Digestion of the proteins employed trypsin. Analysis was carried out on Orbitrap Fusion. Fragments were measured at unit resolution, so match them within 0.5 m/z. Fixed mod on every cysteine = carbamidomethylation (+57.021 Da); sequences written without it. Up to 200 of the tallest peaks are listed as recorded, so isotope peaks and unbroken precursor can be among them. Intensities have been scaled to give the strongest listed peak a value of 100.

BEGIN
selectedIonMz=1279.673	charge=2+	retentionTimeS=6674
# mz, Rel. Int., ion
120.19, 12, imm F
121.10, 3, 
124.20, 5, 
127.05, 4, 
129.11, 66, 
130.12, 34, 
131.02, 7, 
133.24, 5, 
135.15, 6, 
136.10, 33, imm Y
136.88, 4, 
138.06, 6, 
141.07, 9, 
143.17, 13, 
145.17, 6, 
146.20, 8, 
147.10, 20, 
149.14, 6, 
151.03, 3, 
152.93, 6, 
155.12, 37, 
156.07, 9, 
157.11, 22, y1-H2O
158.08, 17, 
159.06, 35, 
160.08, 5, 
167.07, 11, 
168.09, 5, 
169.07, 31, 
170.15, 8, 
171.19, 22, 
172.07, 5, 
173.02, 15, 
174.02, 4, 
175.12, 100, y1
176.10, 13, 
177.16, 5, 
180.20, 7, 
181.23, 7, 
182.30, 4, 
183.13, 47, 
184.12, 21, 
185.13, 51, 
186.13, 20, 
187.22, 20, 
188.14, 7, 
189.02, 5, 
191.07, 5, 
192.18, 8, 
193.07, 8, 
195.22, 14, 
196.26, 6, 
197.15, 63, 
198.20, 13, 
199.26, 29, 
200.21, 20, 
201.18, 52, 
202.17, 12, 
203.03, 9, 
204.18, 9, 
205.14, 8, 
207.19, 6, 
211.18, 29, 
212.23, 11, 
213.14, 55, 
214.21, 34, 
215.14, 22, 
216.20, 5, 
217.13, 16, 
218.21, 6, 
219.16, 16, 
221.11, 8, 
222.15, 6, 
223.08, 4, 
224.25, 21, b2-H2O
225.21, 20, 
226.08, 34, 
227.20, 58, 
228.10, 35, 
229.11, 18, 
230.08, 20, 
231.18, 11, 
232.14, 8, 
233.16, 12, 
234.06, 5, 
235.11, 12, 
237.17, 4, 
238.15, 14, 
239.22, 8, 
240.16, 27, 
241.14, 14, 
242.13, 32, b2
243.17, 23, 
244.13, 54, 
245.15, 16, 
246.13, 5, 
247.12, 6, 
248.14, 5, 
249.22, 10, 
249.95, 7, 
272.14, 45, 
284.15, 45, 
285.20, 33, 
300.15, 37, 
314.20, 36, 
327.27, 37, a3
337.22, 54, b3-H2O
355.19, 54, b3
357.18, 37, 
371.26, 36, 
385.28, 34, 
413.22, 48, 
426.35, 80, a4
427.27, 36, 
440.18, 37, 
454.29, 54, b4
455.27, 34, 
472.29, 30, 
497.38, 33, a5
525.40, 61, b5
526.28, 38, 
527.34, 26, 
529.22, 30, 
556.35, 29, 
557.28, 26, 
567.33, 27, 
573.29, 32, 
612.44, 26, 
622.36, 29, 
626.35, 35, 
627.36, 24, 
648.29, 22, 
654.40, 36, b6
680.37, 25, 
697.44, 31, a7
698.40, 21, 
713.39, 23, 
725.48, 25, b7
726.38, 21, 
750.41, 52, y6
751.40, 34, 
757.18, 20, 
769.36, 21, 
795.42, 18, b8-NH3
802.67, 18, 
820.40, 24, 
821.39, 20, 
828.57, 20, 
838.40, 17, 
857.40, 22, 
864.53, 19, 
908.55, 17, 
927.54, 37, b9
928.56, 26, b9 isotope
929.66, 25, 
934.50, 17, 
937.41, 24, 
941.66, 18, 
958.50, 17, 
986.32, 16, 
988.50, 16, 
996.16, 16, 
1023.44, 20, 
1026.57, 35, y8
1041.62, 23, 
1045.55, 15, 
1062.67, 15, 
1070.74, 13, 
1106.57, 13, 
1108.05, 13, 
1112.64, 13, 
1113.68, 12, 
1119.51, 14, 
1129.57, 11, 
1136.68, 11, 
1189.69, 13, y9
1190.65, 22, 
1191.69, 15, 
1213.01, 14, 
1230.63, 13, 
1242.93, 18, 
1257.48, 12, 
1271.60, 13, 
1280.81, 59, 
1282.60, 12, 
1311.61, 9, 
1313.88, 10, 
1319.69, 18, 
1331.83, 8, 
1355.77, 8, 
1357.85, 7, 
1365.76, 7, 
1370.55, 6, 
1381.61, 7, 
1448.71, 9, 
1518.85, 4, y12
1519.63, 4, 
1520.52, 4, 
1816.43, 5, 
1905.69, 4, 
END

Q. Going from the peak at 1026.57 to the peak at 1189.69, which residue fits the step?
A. The match is tyrosine (Y): gap 163.12, residue mass 163.06.

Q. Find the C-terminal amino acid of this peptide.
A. It is arginine (R).

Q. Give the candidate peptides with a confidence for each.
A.
1. KLLVAEASDIAEEYYISFLLDR: firm

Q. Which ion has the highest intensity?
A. m/z 175.12 is labelled y1, which refers to the last residue (R), charge 1+.

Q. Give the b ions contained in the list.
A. b2, b3, b4, b5, b6, b7 and b9.

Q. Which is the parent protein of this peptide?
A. Succinate--CoA ligase [ADP-forming] subunit beta (sucC, A0R3M4), residues 87 to 108.

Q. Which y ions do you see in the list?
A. y1, y6, y8, y9 and y12.